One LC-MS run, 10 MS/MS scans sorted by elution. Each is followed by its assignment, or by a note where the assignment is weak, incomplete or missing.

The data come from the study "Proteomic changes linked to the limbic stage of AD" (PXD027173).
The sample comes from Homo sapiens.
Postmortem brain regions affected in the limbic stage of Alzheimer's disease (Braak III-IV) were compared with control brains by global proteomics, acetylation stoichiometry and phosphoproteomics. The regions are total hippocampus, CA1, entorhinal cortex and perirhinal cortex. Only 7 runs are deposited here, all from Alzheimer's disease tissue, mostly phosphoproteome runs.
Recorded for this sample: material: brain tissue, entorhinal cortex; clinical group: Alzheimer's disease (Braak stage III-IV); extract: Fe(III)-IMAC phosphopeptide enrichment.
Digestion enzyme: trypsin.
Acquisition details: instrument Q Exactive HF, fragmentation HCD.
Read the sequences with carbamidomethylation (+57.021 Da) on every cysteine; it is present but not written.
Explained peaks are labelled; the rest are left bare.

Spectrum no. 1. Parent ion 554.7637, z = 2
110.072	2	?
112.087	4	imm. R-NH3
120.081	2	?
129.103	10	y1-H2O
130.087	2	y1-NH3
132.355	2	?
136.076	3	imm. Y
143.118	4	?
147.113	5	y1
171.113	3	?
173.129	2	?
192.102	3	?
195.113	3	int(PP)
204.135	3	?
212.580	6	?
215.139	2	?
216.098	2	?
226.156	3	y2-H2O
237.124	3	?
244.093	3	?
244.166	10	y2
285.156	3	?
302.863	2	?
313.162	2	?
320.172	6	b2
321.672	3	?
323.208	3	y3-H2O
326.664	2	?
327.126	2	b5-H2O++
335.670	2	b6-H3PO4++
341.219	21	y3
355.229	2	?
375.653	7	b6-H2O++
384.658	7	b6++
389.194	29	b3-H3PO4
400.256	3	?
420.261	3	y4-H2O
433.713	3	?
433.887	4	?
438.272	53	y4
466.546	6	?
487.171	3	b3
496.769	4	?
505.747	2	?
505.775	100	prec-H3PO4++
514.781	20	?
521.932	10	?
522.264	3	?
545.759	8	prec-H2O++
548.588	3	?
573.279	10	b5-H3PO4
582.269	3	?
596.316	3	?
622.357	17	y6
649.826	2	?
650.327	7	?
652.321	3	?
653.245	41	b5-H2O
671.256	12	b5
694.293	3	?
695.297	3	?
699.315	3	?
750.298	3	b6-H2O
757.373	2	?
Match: RYS[Phospho]PSPPPK
Confidence in the match: 0.99
Not ruled out: none close
PTMs: phosphorylation on S3; Share of listed intensity explained: 72%; Source protein: Serine/arginine repetitive matrix protein 1 (SRRM1, Q8IYB3); Residues: 603-611

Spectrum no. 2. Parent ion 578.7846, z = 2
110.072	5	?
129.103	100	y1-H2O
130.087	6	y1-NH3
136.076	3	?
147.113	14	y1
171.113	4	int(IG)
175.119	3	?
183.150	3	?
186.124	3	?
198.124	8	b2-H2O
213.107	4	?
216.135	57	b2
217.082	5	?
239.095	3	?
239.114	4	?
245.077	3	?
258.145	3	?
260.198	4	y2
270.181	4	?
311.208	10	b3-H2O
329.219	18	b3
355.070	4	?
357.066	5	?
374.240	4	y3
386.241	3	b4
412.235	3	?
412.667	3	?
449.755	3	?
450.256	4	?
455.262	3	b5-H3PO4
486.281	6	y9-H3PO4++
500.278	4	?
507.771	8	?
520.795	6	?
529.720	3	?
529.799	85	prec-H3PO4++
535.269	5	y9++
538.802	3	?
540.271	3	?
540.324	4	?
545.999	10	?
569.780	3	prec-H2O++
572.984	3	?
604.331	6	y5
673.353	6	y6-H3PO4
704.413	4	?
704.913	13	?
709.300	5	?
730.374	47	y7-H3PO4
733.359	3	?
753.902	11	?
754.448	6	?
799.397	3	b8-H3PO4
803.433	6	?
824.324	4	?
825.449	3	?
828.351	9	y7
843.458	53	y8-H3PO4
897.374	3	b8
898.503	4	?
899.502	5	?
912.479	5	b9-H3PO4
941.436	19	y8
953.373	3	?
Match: SKIGS[Phospho]TENLK
Confidence in the match: 0.98
Not ruled out: none close
PTMs: phosphorylation on S5; Share of listed intensity explained: 73%; Source protein: Microtubule-associated protein tau (MAPT, P10636); Residues: 575-584

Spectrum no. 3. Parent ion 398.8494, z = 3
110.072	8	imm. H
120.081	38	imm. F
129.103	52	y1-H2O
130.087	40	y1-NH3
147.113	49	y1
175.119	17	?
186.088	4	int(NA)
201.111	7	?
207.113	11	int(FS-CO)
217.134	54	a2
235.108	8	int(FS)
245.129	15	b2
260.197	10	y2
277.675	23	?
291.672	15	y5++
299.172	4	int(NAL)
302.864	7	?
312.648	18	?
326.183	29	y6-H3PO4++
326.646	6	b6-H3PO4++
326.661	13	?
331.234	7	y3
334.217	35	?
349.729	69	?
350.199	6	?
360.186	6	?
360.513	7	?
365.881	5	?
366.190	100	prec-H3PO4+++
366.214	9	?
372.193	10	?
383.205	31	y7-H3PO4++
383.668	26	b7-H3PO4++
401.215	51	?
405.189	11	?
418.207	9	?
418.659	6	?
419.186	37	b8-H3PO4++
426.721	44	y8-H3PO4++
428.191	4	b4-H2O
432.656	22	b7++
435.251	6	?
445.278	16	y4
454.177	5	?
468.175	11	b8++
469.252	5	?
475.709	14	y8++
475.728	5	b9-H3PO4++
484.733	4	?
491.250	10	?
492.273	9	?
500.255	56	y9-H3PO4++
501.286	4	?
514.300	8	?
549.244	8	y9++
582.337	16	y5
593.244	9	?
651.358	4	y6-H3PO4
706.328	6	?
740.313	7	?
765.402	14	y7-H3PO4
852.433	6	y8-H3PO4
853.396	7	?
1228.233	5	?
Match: PFSNS[Phospho]HNALK
Confidence in the match: 0.99
Not ruled out: none close
PTMs: phosphorylation on S5; Share of listed intensity explained: 66%; Source protein: Creatine kinase B-type (CKB, P12277); Residues: 2-11

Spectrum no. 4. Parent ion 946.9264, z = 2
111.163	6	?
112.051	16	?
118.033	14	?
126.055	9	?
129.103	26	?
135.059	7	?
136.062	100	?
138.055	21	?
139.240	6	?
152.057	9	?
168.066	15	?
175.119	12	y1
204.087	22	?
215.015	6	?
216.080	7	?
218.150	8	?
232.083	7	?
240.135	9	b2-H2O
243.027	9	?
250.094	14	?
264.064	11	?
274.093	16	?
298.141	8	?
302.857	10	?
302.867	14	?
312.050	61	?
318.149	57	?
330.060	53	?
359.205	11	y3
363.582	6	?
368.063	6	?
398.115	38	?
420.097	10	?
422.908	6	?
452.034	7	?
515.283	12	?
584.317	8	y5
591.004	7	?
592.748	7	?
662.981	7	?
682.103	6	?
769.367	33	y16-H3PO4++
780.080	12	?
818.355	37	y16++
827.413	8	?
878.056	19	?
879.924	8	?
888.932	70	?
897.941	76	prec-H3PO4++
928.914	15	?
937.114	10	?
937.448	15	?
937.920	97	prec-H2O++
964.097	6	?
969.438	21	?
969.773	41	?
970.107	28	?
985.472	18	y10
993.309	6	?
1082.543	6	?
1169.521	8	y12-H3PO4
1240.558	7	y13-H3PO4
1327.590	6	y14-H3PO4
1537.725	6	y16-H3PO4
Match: EKPLSAS[Phospho]DGEGGTPQPSR
Confidence in the match: 0.75
Not ruled out: EKPLS[Phospho]ASDGEGGTPQPSR (0.15)
Same sequence; the site is what is uncertain.
Source protein: Protein bassoon (BSN, Q9UPA5); Residues: 1451-1468

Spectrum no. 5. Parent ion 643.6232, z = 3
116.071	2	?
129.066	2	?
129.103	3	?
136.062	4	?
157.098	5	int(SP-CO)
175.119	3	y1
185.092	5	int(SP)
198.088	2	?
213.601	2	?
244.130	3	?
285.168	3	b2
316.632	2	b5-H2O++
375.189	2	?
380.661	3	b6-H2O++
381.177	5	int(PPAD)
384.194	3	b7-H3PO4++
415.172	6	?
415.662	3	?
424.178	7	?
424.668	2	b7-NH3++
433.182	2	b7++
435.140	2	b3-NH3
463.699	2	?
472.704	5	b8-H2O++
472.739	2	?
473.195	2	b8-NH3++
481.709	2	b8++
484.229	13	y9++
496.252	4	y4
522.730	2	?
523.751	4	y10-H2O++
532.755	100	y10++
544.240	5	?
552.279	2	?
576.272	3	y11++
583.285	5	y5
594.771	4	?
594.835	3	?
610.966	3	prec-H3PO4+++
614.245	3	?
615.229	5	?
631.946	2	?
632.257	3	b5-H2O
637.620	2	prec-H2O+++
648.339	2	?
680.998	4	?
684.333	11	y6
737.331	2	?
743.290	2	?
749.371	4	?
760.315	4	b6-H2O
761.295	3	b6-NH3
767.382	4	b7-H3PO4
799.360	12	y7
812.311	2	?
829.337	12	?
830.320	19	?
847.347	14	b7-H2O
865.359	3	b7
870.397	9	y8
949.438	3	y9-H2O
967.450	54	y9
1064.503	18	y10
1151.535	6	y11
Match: QRS[Phospho]PTQSPPADTSFSSR
Confidence in the match: 0.98
Not ruled out: none close
PTMs: phosphorylation on S3; Share of listed intensity explained: 74%; Source protein: Regulating synaptic membrane exocytosis protein 1 (RIMS1, Q86UR5); Residues: 1250-1266

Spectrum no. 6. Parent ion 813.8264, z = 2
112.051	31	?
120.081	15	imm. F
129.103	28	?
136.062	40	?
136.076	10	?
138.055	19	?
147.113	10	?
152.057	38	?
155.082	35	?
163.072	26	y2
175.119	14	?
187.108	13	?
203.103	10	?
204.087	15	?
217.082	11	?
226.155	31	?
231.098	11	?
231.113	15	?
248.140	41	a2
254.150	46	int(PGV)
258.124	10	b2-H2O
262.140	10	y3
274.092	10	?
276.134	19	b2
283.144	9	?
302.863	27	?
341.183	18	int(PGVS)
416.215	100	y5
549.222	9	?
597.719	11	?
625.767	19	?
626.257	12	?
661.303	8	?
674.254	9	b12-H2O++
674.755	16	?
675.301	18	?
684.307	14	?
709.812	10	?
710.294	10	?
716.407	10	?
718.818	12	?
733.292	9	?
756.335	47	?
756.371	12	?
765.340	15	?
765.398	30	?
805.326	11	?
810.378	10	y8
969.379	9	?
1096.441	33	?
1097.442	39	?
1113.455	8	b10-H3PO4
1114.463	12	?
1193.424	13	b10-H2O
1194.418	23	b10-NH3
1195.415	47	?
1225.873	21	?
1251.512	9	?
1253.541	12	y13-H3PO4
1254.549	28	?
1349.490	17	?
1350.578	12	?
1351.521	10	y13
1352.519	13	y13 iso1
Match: QFSTAS[Phospho]DHEQPGVSG
Confidence in the match: 0.40
Not ruled out: QFST[Phospho]ASDHEQPGVSG (0.25); QFS[Phospho]TASDHEQPGVSG (0.20)
Same sequence; the site is what is uncertain.
Source protein: TBC1 domain family member 9B (TBC1D9B, Q66K14); Residues: 1236-1250

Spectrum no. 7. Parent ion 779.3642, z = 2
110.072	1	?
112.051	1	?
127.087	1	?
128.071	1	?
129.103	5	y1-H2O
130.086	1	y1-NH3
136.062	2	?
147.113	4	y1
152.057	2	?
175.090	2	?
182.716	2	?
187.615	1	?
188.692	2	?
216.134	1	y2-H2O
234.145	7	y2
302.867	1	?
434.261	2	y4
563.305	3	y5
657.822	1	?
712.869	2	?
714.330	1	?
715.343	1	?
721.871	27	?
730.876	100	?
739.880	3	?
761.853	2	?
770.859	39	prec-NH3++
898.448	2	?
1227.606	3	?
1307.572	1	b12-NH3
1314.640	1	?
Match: EGALSRVS[Phospho]DESLSK
Confidence in the match: 0.50
Not ruled out: EGALS[Phospho]RVSDESLSK (0.35)
Same sequence; the site is what is uncertain.
Source protein: Sodium-dependent phosphate transporter 2 (SLC20A2, Q08357); Residues: 249-262

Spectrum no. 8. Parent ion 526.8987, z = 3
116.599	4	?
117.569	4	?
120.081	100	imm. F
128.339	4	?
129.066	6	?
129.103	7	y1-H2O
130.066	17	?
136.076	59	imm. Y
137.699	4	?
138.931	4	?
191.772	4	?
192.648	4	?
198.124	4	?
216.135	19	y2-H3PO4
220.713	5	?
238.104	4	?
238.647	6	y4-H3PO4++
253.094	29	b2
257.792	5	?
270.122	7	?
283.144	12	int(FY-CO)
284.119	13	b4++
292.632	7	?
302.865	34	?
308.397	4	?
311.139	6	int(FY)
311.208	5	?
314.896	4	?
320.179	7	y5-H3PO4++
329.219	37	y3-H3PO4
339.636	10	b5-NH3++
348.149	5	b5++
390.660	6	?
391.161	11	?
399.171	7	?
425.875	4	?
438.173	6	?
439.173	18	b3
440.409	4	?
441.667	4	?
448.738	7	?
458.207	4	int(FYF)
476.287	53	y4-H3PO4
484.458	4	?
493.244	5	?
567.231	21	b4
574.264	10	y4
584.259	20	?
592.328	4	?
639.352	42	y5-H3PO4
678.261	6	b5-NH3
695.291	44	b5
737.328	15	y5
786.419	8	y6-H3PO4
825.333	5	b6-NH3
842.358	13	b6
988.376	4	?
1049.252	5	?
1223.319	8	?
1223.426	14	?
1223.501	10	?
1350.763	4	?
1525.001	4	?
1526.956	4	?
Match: DHWQQFYFLS[Phospho]K
Confidence in the match: 0.99
Not ruled out: none close
PTMs: phosphorylation on S10; Share of listed intensity explained: 68%; Source protein: F-box only protein 2 (FBXO2, Q9UK22); Residues: 108-118

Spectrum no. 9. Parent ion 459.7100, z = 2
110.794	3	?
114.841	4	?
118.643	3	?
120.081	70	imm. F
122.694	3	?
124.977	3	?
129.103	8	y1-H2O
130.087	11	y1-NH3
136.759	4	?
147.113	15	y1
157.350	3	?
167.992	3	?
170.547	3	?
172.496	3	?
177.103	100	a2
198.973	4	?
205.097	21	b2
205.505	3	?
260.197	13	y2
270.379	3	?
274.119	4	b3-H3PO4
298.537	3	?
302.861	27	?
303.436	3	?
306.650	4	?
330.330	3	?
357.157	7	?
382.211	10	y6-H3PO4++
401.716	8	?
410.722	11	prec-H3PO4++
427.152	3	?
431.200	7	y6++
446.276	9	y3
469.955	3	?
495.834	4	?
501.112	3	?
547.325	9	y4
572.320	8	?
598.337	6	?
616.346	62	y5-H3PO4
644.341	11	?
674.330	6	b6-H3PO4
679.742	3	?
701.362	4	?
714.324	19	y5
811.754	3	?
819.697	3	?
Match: GFS[Phospho]TWLK
Confidence in the match: 0.99
Not ruled out: none close
PTMs: phosphorylation on S3; Share of listed intensity explained: 72%; Source protein: Moesin (MSN, P26038); Residues: 54-60

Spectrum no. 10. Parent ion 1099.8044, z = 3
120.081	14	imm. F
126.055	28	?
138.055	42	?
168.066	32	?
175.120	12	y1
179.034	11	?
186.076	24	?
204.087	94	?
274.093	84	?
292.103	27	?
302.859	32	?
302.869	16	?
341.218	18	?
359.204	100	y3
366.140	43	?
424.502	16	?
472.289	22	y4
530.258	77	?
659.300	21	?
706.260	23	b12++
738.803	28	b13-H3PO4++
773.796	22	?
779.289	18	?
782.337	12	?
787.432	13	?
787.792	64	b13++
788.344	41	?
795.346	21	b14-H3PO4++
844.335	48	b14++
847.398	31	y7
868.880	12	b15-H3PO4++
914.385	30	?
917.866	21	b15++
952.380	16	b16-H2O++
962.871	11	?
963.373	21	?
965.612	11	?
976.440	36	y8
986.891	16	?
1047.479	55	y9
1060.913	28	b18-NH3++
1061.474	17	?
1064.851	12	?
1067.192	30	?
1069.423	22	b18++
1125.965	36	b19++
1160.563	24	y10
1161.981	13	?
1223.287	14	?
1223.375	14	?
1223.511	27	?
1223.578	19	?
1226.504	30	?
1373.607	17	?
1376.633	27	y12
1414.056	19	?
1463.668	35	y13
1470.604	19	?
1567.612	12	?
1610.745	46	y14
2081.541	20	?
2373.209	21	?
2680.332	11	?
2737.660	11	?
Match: RTDS[Phospho]THSSNESEYIFSSEIAEMEDIPSR
Confidence in the match: 0.25
Not ruled out: RTDSTHS[Phospho]SNESEYIFSSEIAEMEDIPSR (0.20); RTDST[Phospho]HSSNESEYIFSSEIAEMEDIPSR (0.15); RTDSTHSS[Phospho]NESEYIFSSEIAEMEDIPSR (0.10)
Same sequence; the site is what is uncertain.